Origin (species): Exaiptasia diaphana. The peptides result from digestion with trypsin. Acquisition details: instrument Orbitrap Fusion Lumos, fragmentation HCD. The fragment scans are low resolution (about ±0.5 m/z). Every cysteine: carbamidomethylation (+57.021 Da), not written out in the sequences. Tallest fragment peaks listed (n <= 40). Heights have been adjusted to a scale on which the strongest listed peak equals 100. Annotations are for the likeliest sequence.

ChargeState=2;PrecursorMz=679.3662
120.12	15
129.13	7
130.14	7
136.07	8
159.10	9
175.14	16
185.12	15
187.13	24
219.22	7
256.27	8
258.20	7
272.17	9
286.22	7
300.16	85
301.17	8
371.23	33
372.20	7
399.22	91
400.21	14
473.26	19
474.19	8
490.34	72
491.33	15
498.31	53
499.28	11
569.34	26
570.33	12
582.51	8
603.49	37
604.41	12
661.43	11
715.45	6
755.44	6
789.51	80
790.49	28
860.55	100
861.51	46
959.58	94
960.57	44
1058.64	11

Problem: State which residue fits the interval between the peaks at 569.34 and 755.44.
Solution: Difference 186.10, in line with tryptophan (W) (residue mass 186.08).

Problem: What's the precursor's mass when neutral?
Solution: Using (m/z − 1.00728) × 2, the mass is 1356.718 Da.

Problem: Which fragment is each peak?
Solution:
175.14	y1 +R
490.34	y4 +PFA
603.49	y5 +L
789.51	y6 +W
860.55	y7 +A
959.58	y8 +V
1058.64	y9 +V
185.12	b2 +[Acetyl]-AA
300.16	b3 +D
399.22	b4 +V
498.31	b5 +V
569.34	b6 +A
755.44	b7 +W
473.26	y4-NH3
272.17	a3
371.23	a4
120.12	F immonium
159.10	W immonium
400.21	b4 13C
474.19	y4-NH3 13C
491.33	y4 13C
499.28	b5 13C
570.33	b6 13C
604.41	y5 13C
790.49	y6 13C
861.51	y7 13C
960.57	y8 13C

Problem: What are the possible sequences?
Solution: [Acetyl]-AADVVAWLPFAR 0.99

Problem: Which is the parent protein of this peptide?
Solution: BTB domain-containing protein (A0A913XPE5), residues 2 to 13.

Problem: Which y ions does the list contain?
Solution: y1, y4, y5, y6, y7, y8 and y9.

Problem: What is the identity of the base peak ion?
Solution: m/z 860.55 corresponds to y7, i.e. the last 7 residues (AWLPFAR), charge 1+.

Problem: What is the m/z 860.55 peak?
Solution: Assignment for m/z 860.55: y7, i.e. the last 7 residues (AWLPFAR), charge 1+.